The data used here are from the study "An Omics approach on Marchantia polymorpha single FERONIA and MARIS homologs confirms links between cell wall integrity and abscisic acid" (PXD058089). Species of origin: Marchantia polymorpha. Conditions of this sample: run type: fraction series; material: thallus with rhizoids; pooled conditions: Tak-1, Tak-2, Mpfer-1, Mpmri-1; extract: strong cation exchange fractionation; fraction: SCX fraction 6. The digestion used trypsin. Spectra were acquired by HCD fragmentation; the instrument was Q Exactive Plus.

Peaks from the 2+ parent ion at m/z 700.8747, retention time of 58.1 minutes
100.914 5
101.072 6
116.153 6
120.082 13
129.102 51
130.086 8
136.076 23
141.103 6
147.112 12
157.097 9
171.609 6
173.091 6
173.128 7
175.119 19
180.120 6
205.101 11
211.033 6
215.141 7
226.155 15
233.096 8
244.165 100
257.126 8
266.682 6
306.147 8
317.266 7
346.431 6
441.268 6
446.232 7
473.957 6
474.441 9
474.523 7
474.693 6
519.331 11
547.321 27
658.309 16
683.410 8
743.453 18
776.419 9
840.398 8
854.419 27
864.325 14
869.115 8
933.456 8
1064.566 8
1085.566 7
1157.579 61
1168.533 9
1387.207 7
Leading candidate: (pyro)-QPKPLPVPDSDPK (near certain)
PTMs: cyclisation to pyroglutamate on the N-terminus | Calculated monoisotopic mass: 1399.7347 Da | Explained intensity: 55% | Backbone bonds with an ion: 6 of 12 | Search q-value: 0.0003 | From protein: Nop domain-containing protein (AXG93_3102s1320, A0A176WAA2) | Order taken from the database: Q1-K3, P4-L5, P6-V7, P8-D9, S10-D11
Explained peaks:
ion	m/z
y1	147.112
y2	244.165
y4	446.232
y6	658.309
y8	854.419
y10	1064.566
b5	547.321
b7	743.453
b11	1157.579
y1-H2O	129.102
y1-NH3	130.086
y2-H2O	226.155
a5	519.331